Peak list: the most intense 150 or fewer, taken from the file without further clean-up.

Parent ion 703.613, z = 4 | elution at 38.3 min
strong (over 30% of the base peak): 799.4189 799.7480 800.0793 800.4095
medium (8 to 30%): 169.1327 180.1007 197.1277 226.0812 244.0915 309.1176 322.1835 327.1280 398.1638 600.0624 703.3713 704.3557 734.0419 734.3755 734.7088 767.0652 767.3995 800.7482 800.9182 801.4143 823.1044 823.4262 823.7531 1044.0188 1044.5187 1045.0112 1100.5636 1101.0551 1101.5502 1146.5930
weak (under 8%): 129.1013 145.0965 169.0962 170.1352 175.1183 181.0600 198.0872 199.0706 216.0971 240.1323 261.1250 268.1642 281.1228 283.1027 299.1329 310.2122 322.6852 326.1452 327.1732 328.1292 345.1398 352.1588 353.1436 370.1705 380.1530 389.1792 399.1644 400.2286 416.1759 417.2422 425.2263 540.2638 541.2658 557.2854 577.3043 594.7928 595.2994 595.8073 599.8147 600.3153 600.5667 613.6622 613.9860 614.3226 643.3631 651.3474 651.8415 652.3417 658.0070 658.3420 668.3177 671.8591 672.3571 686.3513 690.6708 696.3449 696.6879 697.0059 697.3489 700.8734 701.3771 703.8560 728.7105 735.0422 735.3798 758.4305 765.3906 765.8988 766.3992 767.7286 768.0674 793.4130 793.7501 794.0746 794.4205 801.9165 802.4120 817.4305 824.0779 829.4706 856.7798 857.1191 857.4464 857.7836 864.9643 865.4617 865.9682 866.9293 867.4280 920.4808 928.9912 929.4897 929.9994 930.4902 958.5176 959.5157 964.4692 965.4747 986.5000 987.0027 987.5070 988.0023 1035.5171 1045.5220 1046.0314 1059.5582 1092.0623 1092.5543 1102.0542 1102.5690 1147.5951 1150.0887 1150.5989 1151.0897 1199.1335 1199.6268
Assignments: 175.1183: y1 +R; 400.2286: y3 +PQ; 643.3631: y5 +SR; 322.1835: y5^2; 594.7928: y10^2; 651.3474: y11^2 +I; 700.8734: y12^2 +V; 765.3906: y13^2 +E; 864.9643: y15^2 +KA; 928.9912: y16^2 +Q; 986.5000: y17^2 +D; 658.0070: y17^3; 1044.0188: y18^2 +D; 696.3449: y18^3; 1100.5636: y19^2 +I; 734.0419: y19^3; 1150.0887: y20^2 +V; 767.0652: y20^3; 799.4189: y21^3 +P; 823.1044: y22^3 +A; 856.7798: y23^3 +T; 244.0915: b2 +EN; 345.1398: b3 +T; 416.1759: b4 +A; 920.4808: y16-NH3^2; 1035.5171: y18-NH3^2; 1092.0623: y19-NH3^2; 226.0812: b2-H2O; 327.1280: b3-H2O; 398.1638: b4-H2O; 216.0971: a2; 169.0962: internal AP; 169.1327: internal PV-CO; 197.1277: internal PV; 268.1642: internal APV; 310.2122: internal PVI; 540.2638: internal PVIDD; 668.3177: internal PVIDDQ; 170.1352: internal PV-CO M+1; 322.6852: y5^2 M+1; 328.1292: b3-H2O M+1; 399.1644: b4-H2O M+1; 541.2658: internal PVIDD M+1; 595.2994: y10^2 M+1; 658.3420: y17^3 M+1; 701.3771: y12^2 M+1; 734.3755: y19^3 M+1; 734.7088: y19^3 M+2; 735.0422: y19^3 M+3; 765.8988: y13^2 M+1; 766.3992: y13^2 M+2; 767.3995: y20^3 M+1; 767.7286: y20^3 M+2; 768.0674: y20^3 M+3; 799.7480: y21^3 M+1; 800.0793: y21^3 M+2; 800.4095: y21^3 M+3; 857.1191: y23^3 M+1; 857.4464: y23^3 M+2; 857.7836: y23^3 M+3; 865.4617: y15^2 M+1; 865.9682: y15^2 M+2; 929.4897: y16^2 M+1; 929.9994: y16^2 M+2; 987.0027: y17^2 M+1; 987.5070: y17^2 M+2; 988.0023: y17^2 M+3; 1044.5187: y18^2 M+1; 1045.0112: y18^2 M+2; 1045.5220: y18^2 M+3; 1092.5543: y19-NH3^2 M+1; 1150.5989: y20^2 M+1
Candidates, best first:
- ENTAPVIDDQKAEVISLTEDSRPQR | fairly confident
PTMs: none
Share of listed intensity explained: 67%
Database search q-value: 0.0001
Stretches of unproven order: E1-N2, K11-A12, S16-D20, S21-R22, P23-Q24

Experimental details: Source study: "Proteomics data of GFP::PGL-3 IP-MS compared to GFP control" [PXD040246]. Organism of origin: Caenorhabditis elegans. Conditions of this sample: material: embryos; treatment: heat stress (26 °C); extract: GFP-Trap immunoprecipitation. Protein cleavage by trypsin. Instrument: Orbitrap Exploris 480; fragmentation: HCD.